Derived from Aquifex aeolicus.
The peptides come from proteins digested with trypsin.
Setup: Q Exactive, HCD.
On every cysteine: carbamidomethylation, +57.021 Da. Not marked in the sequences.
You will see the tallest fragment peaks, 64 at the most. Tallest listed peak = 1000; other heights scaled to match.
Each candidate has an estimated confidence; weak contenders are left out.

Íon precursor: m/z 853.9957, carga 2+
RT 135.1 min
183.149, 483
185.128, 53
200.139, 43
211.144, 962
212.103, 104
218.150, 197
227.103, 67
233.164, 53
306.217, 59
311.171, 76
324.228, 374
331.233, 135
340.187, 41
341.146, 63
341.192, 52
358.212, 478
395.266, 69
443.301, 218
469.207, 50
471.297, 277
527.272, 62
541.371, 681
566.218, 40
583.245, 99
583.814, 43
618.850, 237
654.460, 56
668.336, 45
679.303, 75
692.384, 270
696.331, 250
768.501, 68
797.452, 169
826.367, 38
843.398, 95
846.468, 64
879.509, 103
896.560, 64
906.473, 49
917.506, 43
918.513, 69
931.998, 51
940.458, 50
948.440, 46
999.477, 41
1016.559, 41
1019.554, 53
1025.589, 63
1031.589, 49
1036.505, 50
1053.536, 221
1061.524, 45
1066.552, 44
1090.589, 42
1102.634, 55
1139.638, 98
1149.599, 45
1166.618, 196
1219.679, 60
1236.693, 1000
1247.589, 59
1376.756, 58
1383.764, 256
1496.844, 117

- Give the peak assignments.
    218.150 y2
  331.233 y3
  541.371 y5
  654.460 y6
  768.501 y7
  896.560 y8
  1025.589 y9
  1139.638 y10
  1236.693 y11
  618.850 y11++
  1383.764 y12
  692.384 y12++
  1496.844 y13
  797.452 y14++
  211.144 b2
  324.228 b3
  471.297 b4
  1053.536 b9
  1166.618 b10
  1376.756 b12
  200.139 y2-H2O
  306.217 b3-H2O
  1036.505 b9-NH3
  1149.599 b10-NH3
  183.149 a2
  443.301 a4
  185.128 LA internal
  212.103 PN internal
  341.146 PNE internal
  358.212 PIF internal
  395.266 PLLA internal
  469.207 PNEQ internal
  583.245 PNEQN internal
  696.331 PNEQNI internal

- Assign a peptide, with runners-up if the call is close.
  IPIFPNEQNIPLLAK - almost certain

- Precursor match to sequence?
  The expected m/z is 853.9956, making the error +0.1 ppm.

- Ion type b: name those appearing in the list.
  b2, b3, b4, b9, b10 and b12.